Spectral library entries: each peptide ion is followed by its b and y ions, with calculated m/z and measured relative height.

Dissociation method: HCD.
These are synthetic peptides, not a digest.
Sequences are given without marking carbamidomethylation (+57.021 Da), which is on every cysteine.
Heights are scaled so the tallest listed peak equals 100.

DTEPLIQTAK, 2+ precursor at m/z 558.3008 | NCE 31
147.113 (15.01) (y1+)
217.082 (33.74) (b2+)
218.150 (3.91) (y2+)
280.674 (0.31) (y5++)
319.198 (13.90) (y3+)
337.216 (1.06) (y6++)
346.124 (3.65) (b3+)
385.742 (45.00) (y7++)
443.177 (1.80) (b4+)
447.256 (24.24) (y4+)
500.787 (2.18) (y9++)
556.261 (1.65) (b5+)
560.340 (27.98) (y5+)
669.345 (0.91) (b6+)
673.424 (14.93) (y6+)
770.477 (100.00) (y7+)
797.404 (0.16) (b7+)
898.452 (0.49) (b8+)
899.520 (12.03) (y8+)
1000.567 (0.20) (y9+)

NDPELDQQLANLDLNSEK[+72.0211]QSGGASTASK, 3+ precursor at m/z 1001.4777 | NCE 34
147.113 (27.93) (y1+)
230.077 (20.97) (b2+)
234.145 (34.79) (y2+)
305.182 (13.45) (y3+)
327.130 (11.82) (b3+)
406.230 (24.22) (y4+)
456.173 (15.53) (b4+)
493.262 (41.65) (y5+)
621.320 (12.41) (y7+)
678.342 (59.52) (y8+)
765.374 (100.00) (y9+)
893.432 (48.51) (y10+)
940.401 (15.30) (b8+)
1053.485 (31.15) (b9+)
1093.548 (63.43) (y11+)
1222.591 (27.95) (y12+)
1309.623 (31.91) (y13+)
1423.666 (20.36) (y14+)
1466.676 (18.77) (b13+)

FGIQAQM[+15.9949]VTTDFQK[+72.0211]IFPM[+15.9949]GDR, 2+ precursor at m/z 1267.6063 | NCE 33
175.119 (50.83) (y1+)
205.097 (15.32) (b2+)
318.181 (16.49) (b3+)
347.167 (16.77) (y3+)
446.240 (18.30) (b4+)
591.255 (100.00) (y5+)
738.324 (74.27) (y6+)
792.371 (15.10) (b7+)
851.408 (30.20) (y7+)
1051.524 (16.83) (y8+)
1326.651 (21.68) (y10+)
1643.773 (26.12) (y13+)

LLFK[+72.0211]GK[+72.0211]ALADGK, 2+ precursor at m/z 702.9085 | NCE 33
147.113 (7.87) (y1+)
204.134 (23.39) (y2+)
227.175 (44.65) (b2+)
319.161 (17.09) (y3+)
374.244 (4.02) (b3+)
390.198 (26.49) (y4+)
503.282 (20.95) (y5+)
516.290 (17.19) (y9++)
574.320 (26.54) (y6+)
589.824 (15.75) (y10++)
601.345 (1.24) (b10++)
646.366 (1.79) (y11++)
774.436 (11.86) (y7+)
831.457 (100.00) (y8+)
902.535 (2.55) (b7+)
1031.573 (40.60) (y9+)
1178.642 (47.09) (y10+)
1291.726 (2.61) (y11+)

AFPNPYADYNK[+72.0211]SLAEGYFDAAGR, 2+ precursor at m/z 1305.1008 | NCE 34
175.119 (30.79) (y1+)
219.113 (9.07) (b2+)
232.140 (18.73) (y2+)
374.215 (100.00) (y4+)
489.242 (22.14) (y5+)
636.310 (16.83) (y6+)
856.395 (48.05) (y8+)
985.437 (35.08) (y9+)
1056.474 (38.31) (y10+)
1169.559 (23.63) (y11+)
1256.591 (63.18) (y12+)
1456.707 (24.38) (y13+)
1570.750 (26.12) (y14+)

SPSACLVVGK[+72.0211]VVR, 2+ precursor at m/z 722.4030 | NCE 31
175.119 (40.80) (y1+)
185.092 (51.17) (b2+)
272.124 (25.51) (b3+)
274.187 (12.77) (y2+)
343.161 (33.62) (b4+)
373.256 (5.99) (y3+)
573.372 (5.80) (y4+)
585.813 (7.84) (b11++)
616.276 (0.73) (b6+)
630.393 (46.14) (y5+)
729.462 (100.00) (y6+)
814.413 (2.69) (b8+)
828.530 (90.92) (y7+)
871.434 (9.08) (b9+)
941.614 (62.06) (y8+)

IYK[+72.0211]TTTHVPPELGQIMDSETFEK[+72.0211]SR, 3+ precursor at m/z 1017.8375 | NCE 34
175.119 (25.68) (y1+)
262.151 (15.47) (y2+)
277.155 (10.69) (b2+)
296.158 (4.62) (y4++)
340.187 (5.92) (b5++)
462.267 (23.72) (y3+)
477.271 (21.81) (b3+)
557.301 (4.04) (b9++)
578.318 (4.07) (b4+)
591.310 (18.19) (y4+)
605.827 (3.75) (b10++)
670.348 (7.75) (b11++)
738.378 (22.31) (y5+)
755.401 (5.75) (b13++)
839.426 (37.62) (y6+)
917.473 (35.57) (b7+)
968.468 (20.65) (y7+)
1016.541 (72.46) (b8+)
1055.500 (77.59) (y8+)
1113.594 (5.41) (b9+)
1170.527 (65.82) (y9+)
1301.568 (100.00) (y10+)
1339.689 (15.64) (b11+)
1414.652 (23.00) (y11+)
1452.773 (5.04) (b12+)
1509.795 (9.54) (b13+)
1599.732 (10.02) (y13+)
1637.853 (10.44) (b14+)
1712.816 (3.84) (y14+)

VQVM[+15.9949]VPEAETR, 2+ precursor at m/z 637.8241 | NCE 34
175.119 (21.40) (y1+)
228.134 (52.78) (b2+)
276.167 (13.51) (y2+)
327.203 (18.35) (b3+)
351.674 (3.65) (y6++)
405.209 (2.40) (y3+)
474.238 (11.84) (b4+)
476.246 (9.28) (y4+)
605.289 (2.71) (y5+)
702.342 (100.00) (y6+)
801.410 (30.13) (y7+)
948.445 (18.04) (y8+)
1047.514 (26.93) (y9+)

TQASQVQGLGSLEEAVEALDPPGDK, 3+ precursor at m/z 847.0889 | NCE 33
147.113 (7.85) (y1+)
230.114 (10.47) (b2+)
262.140 (2.12) (y2+)
301.151 (6.93) (b3+)
416.214 (12.92) (y4+)
513.267 (100.00) (y5+)
516.241 (5.07) (b5+)
615.310 (9.06) (b6+)
628.294 (6.79) (y6+)
741.378 (5.18) (y7+)
743.368 (3.22) (b7+)
800.390 (4.87) (b8+)
812.415 (8.06) (y8+)
913.474 (6.00) (b9+)
941.457 (11.54) (y9+)
1040.526 (7.64) (y10+)
1057.527 (3.86) (b11+)
1111.563 (2.66) (y11+)
1499.734 (2.70) (b15+)

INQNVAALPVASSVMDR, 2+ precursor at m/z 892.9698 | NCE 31
175.119 (25.39) (y1+)
228.134 (10.80) (b2+)
356.193 (12.48) (b3+)
421.186 (3.86) (y3+)
470.236 (10.60) (b4+)
481.242 (3.49) (y9++)
569.304 (12.18) (b5+)
607.287 (2.72) (y5+)
640.341 (2.33) (b6+)
694.319 (11.66) (y6+)
711.378 (9.35) (b7+)
715.377 (0.15) (y14++)
765.356 (6.46) (y7+)
824.462 (2.96) (b8+)
836.428 (1.27) (y16++)
864.424 (0.91) (y8+)
961.477 (100.00) (y9+)
1020.584 (0.16) (b10+)
1074.561 (33.57) (y10+)
1145.598 (32.45) (y11+)
1216.635 (61.67) (y12+)
1315.704 (7.05) (y13+)
1429.747 (6.77) (y14+)
1557.805 (1.04) (y15+)

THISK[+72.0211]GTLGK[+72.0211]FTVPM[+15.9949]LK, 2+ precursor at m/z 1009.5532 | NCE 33
147.113 (5.27) (y1+)
239.114 (95.85) (b2+)
260.197 (9.33) (y2+)
352.198 (52.05) (b3+)
407.232 (4.46) (y3+)
439.230 (8.67) (b4+)
504.285 (100.00) (y4+)
603.353 (5.37) (y5+)
611.349 (4.00) (y10++)
639.346 (13.09) (b5+)
696.367 (3.67) (b6+)
704.401 (4.92) (y6+)
797.415 (10.44) (b7+)
851.470 (9.33) (y7+)
910.499 (8.01) (b8+)
967.521 (5.72) (b9+)
1108.607 (9.97) (y9+)
1167.637 (14.22) (b10+)
1314.705 (8.94) (b11+)
1322.739 (2.84) (y11+)
1379.760 (13.57) (y12+)
1415.753 (6.38) (b12+)
1514.821 (12.78) (b13+)
1579.876 (3.71) (y13+)
1666.908 (8.35) (y14+)
1779.992 (3.67) (y15+)

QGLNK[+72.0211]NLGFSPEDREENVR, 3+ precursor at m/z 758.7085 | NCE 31
175.119 (16.11) (y1+)
186.087 (17.82) (b2+)
259.140 (0.10) (y4++)
274.187 (1.21) (y2+)
299.171 (14.76) (b3+)
307.169 (0.35) (b5++)
388.230 (4.51) (y3+)
401.712 (17.87) (y6++)
413.214 (10.30) (b4+)
459.225 (8.64) (y7++)
517.273 (4.90) (y4+)
523.747 (2.54) (y8++)
572.273 (21.85) (y9++)
613.330 (3.46) (b5+)
615.789 (24.45) (y10++)
646.315 (1.22) (y5+)
679.341 (0.31) (b12++)
689.323 (14.53) (y11++)
717.834 (100.00) (y12++)
727.373 (1.15) (b6+)
736.854 (0.38) (b13++)
774.376 (47.88) (y13++)
802.417 (4.53) (y6+)
831.398 (74.56) (y14++)
840.457 (1.12) (b7+)
897.479 (0.08) (b8+)
917.444 (2.09) (y7+)
931.456 (30.37) (y15++)
988.477 (31.27) (y16++)
1045.019 (11.25) (y17++)
1050.503 (0.69) (b18++)
1073.530 (8.29) (y18++)
1131.579 (0.95) (b10+)
1143.539 (0.82) (y9+)
1230.571 (0.34) (y10+)